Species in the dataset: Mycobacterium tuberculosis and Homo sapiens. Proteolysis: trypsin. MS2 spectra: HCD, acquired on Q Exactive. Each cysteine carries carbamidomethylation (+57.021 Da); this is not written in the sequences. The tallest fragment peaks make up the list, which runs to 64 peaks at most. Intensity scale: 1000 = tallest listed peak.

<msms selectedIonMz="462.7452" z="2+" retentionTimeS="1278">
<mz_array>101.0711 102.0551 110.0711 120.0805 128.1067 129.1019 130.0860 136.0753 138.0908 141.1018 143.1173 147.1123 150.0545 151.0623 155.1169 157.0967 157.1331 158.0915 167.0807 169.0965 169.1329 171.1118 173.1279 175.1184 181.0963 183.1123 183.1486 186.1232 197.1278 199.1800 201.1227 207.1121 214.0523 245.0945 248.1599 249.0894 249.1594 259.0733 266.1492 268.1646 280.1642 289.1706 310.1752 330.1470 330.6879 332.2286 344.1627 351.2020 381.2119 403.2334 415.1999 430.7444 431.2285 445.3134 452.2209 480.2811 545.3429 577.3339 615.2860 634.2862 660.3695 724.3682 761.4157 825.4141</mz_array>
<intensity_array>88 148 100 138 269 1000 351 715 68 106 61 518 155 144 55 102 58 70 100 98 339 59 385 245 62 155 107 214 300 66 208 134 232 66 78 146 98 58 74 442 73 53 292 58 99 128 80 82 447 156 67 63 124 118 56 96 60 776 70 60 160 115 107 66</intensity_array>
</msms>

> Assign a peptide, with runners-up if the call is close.
- VTM(ox)PVAYK, probability 99%

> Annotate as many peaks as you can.
129.1019  y1-H2O+
130.0860  y1-NH3+
136.0753  immonium Y
147.1123  y1+
173.1279  a2+
183.1123  b2-H2O+
201.1227  b2+
268.1646  PVA internal
289.1706  y5++
310.1752  y2+
330.1470  b3-H2O+
344.1627  M(ox)PV internal
381.2119  y3+
415.1999  M(ox)PVA internal
430.7444  precursor-CH4SO++
431.2285  PVAY internal
480.2811  y4+
577.3339  y5+
660.3695  y6-CH4SO+
724.3682  y6+
761.4157  y7-CH4SO+
825.4141  y7+

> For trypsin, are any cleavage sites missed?
No, none.

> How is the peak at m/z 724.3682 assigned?
Assignment for m/z 724.3682: y6+, i.e. the last 6 residues (MPVAYK), charge 1+.

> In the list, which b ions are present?
b2.

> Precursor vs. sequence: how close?
Theory gives m/z 462.7466; the error is then -3.0 ppm.